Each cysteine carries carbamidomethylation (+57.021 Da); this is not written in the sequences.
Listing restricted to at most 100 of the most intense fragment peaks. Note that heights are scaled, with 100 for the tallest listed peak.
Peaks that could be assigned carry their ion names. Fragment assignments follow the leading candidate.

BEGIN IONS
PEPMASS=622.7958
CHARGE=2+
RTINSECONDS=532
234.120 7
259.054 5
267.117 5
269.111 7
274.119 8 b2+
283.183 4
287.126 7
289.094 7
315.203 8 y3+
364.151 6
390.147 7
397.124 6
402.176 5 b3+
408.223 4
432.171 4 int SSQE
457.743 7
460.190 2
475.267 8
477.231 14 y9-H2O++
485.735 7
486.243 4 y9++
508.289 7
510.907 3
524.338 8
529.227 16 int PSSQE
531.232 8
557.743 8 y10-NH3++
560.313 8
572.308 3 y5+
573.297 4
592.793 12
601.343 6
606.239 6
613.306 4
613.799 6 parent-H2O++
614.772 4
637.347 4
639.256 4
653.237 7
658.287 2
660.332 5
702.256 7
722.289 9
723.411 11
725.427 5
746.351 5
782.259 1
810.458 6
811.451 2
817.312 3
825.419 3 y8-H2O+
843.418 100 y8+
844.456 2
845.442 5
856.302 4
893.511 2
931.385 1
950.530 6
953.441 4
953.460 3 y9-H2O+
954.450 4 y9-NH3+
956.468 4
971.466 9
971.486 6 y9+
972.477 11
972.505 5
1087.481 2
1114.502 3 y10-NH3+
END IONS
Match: LCQPSSQEPAK
Conf.: fairly confident, 90%
PTMs: only the fixed ones
Formula: C51H85N15O19S
Matched intensity: 41%
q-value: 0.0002
Neutral mass: 1243.577 Da
Residues the ladder does not order: L1-C2, P4-S6, Q7-E8, P9-K11

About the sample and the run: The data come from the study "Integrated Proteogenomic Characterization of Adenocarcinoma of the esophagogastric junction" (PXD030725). The sample originates from Homo sapiens. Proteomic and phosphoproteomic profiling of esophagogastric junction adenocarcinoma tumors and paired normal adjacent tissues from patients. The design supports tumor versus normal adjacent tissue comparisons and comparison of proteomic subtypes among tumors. Recorded for this sample: material: esophagogastric junction tissue. Proteolytic enzyme: trypsin. Instrument used: autoflex.